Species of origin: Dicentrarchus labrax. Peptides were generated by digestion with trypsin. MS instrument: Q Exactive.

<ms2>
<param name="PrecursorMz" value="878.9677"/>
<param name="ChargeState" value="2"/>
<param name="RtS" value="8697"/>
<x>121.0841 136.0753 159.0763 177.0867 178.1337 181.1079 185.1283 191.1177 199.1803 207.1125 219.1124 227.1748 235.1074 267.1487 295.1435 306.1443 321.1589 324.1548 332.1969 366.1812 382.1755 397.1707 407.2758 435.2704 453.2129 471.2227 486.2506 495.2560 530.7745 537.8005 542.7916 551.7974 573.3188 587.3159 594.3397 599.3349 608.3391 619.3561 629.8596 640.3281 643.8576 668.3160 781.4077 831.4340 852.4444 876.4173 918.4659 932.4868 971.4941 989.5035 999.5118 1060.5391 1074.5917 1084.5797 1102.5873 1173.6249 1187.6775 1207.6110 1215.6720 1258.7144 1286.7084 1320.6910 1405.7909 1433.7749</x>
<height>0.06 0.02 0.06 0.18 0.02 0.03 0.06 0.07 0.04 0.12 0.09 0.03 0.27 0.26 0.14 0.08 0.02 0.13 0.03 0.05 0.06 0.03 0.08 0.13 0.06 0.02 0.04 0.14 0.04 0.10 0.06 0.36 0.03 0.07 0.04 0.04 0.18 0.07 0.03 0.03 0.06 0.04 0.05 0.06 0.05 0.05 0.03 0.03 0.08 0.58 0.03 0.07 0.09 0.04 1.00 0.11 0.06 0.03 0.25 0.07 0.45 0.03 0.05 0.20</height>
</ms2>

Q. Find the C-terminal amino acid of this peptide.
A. Residue: alanine (A).

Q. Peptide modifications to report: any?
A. None to report.

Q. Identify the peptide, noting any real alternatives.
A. LLAHPSPDTGLLAFFSA
Confidence: 0.99

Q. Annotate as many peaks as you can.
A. y2-H2O (159.0763), y2 (177.0867), int(LA) (185.1283), int(AF-CO) (191.1177), a2 (199.1803), int(FS-CO) (207.1125), int(AF) (219.1124), b2 (227.1748), int(FS) (235.1074), int(FF-CO) (267.1487), int(FF) (295.1435), y3-H2O (306.1443), y3 (324.1548), int(LAF) (332.1969), int(AFF) (366.1812), int(FFS) (382.1755), int(PSPD) (397.1707), a4 (407.2758), b4 (435.2704), y4-H2O (453.2129), y4 (471.2227), b10-H2O^2+ (486.2506), b10^2+ (495.2560), b11-H2O^2+ (542.7916), b11^2+ (551.7974), b12-H2O^2+ (599.3349), b12^2+ (608.3391), b6 (619.3561), b13^2+ (643.8576), b8 (831.4340), b9 (932.4868), b10-H2O (971.4941), b10 (989.5035), a11 (1074.5917), b11-H2O (1084.5797), b11 (1102.5873), a12 (1187.6775), b12 (1215.6720), a13 (1258.7144), b13 (1286.7084), b14 (1433.7749)

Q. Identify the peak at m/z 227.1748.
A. m/z 227.1748 is identified as b2, representing the first 2 residues (LL), charge 1+.

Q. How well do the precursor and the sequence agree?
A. Computed m/z 878.9671, giving +0.7 ppm error.

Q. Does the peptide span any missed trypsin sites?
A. Missed sites: 0.

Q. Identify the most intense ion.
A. The identity of the m/z 1102.5873 peak is b11: the first 11 residues (LLAHPSPDTGL), charge 1+.